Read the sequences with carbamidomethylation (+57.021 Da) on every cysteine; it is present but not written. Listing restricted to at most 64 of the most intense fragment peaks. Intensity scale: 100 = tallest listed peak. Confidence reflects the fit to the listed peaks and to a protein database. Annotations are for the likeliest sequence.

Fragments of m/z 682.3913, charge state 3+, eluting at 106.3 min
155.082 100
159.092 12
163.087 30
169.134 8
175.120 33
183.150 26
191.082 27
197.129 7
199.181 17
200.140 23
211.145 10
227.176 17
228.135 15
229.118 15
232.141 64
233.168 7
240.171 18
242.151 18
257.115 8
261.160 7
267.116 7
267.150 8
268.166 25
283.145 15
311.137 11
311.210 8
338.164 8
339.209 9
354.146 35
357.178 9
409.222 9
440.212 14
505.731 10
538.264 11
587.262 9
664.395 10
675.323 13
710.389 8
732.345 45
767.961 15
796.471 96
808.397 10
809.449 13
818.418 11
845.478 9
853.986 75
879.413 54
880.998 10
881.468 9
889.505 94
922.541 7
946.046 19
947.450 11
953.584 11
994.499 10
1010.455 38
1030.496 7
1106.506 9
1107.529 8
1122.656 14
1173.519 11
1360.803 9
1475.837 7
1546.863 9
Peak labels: 175.12 = y1; 232.14 = y2; 953.58 = y9; 767.96 = y14^2; 796.47 = y15^2; 853.99 = y16^2; 889.51 = y17^2; 946.05 = y18^2; 155.08 = b2; 268.17 = b3; 845.48 = y16-17^2; 881.00 = y17-17^2; 240.17 = a3; 183.15 = internal PI-28; 199.18 = internal LL-28; 211.15 = internal PI; 227.18 = internal LL; 229.12 = internal LD; 242.15 = internal LQ; 357.18 = internal IAN[Deamidated]G
Suggested sequence: GPIAN[Deamidated]GPLQSRPLVALLDGR
How sure: 0.90
PTMs: deamidation on N5
Molecular formula: C90H153N27O27
Calculated mass: 2044.1429 Da
Precursor error: +4.5 ppm
Intensity explained: 53%
Bond coverage: 8 of 19
Measured neutral mass: 2044.152 Da
Order taken from the database: G1-P2, P7-R11, P12-D18

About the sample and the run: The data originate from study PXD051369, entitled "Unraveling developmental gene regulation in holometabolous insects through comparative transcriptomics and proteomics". Sampled organism(s): Bombyx mori. Experimental condition: material: whole animal; time: pupa, day 3 post-pupation; stage: pupa. Proteolysis: trypsin. For these measurements the instrument was Orbitrap Exploris 480 and fragmentation was done by HCD.